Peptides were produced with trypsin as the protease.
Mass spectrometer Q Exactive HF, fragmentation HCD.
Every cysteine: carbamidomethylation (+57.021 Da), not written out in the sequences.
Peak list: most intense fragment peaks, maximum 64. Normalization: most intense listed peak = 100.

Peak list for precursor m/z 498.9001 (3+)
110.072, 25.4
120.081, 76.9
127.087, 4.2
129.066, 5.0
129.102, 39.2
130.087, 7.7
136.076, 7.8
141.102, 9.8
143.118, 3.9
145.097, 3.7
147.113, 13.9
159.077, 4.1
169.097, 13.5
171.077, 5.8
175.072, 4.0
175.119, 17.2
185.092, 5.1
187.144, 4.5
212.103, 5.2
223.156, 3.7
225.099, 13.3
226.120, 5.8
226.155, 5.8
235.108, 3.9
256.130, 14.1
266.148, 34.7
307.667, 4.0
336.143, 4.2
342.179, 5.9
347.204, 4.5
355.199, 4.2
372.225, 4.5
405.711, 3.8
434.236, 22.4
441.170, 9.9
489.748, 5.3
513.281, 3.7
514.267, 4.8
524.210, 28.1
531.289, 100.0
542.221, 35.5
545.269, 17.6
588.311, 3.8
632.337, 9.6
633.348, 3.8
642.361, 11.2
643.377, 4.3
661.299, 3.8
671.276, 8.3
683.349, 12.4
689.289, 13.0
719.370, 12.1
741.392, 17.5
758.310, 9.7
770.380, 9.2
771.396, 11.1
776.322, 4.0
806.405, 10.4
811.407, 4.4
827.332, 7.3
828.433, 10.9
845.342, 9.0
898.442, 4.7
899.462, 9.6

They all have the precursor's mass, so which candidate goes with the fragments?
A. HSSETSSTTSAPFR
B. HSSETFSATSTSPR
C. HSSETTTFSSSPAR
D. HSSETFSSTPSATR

Answer D: HSSETFSSTPSATR. b and y ion matches: 4 for A, 8 for B, 4 for C and 13 for D.

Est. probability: 99%
What each peak is:
110.072,immonium H
120.081,immonium F
159.077,SA internal
175.072,SS internal
175.119,y1
185.092,PS internal
225.099,b2
235.108,FS internal
256.130,PSA internal
266.148,y5^2
307.667,y6-18^2
336.143,b6-18^2
347.204,y3
434.236,y4
441.170,b4
513.281,y5-18
514.267,y5-17
524.210,b5-18
531.289,y5
542.221,b5
632.337,y6
661.299,a6
671.276,b6-18
689.289,b6
719.370,y7
758.310,b7-18
776.322,b7
806.405,y8
845.342,b8-18